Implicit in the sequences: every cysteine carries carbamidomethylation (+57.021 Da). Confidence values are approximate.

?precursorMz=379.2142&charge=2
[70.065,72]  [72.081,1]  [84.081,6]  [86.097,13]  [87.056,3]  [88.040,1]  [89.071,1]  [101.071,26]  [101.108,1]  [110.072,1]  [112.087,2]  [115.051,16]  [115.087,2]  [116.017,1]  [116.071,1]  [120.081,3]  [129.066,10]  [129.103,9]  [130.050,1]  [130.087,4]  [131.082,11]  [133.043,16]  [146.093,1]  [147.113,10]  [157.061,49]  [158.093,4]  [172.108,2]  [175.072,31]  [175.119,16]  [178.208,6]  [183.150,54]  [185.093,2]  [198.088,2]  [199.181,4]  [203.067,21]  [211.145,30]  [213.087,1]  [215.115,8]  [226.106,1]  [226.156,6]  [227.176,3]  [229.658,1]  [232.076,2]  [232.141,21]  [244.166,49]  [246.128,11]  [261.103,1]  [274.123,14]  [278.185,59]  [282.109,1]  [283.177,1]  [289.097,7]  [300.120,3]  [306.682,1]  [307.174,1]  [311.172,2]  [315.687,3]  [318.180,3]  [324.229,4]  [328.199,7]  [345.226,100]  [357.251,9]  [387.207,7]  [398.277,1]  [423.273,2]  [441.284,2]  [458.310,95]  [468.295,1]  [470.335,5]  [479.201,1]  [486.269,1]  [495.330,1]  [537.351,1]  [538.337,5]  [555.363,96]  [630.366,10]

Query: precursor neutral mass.
756.414 Da [(m/z − 1.00728) × 2].

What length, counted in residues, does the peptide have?
Length: 7 residues.

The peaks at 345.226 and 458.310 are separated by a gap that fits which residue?
The spacing of 113.084 matches leucine or isoleucine (L/I), whose residue mass is 113.084.

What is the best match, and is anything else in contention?
SN(+0.98)PLGLR (prob. 95%)

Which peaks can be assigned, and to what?
* 70.065 = imm(P)
* 86.097 = imm(L/I)
* 112.087 = imm(R-NH3)
* 158.093 = y1-NH3
* 175.072 = a2
* 175.119 = y1
* 183.150 = internal PL-CO
* 185.093 = internal N(+0.98)P-CO
* 203.067 = b2
* 211.145 = internal PL
* 213.087 = internal N(+0.98)P
* 229.658 = y4^2+
* 278.185 = y5^2+
* 282.109 = b3-H2O
* 300.120 = b3
* 328.199 = y3-NH3
* 345.226 = y3
* 441.284 = y4-NH3
* 458.310 = y4
* 538.337 = y5-NH3
* 555.363 = y5

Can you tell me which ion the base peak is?
That peak, m/z 345.226, is y3: the last 3 residues (GLR), charge 1+.